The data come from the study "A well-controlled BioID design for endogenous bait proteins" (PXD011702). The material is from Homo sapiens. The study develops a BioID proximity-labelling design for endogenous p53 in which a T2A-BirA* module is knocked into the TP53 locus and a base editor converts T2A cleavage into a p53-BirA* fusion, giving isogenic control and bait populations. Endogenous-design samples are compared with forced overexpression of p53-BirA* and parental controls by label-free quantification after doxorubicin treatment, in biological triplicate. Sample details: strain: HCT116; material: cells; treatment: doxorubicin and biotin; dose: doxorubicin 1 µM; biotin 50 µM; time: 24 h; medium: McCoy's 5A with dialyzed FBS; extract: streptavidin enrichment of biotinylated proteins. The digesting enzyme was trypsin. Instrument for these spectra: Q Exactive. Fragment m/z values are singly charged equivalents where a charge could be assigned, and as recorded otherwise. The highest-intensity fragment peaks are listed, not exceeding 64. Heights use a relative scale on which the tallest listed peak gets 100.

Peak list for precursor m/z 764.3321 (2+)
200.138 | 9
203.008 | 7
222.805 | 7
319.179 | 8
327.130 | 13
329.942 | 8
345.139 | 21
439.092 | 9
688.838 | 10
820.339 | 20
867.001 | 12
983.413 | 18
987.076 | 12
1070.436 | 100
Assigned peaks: 327.130: b_3-H2O; 345.139: b_3; 820.339: y_7; 983.413: y_8; 1070.436: y_9
Proposed peptide: ETNISYSQEADDR (0.90)
Molecular formula: C61H94N18O28
Theoretical neutral mass: 1526.6485 Da
Precursor error: +0.8 ppm
Bonds covered: 4 of 12
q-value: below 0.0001
Organism: Homo sapiens
Measured neutral mass: 1526.650 Da
Order not fixed by the main ion series: E1-N3, S7-R13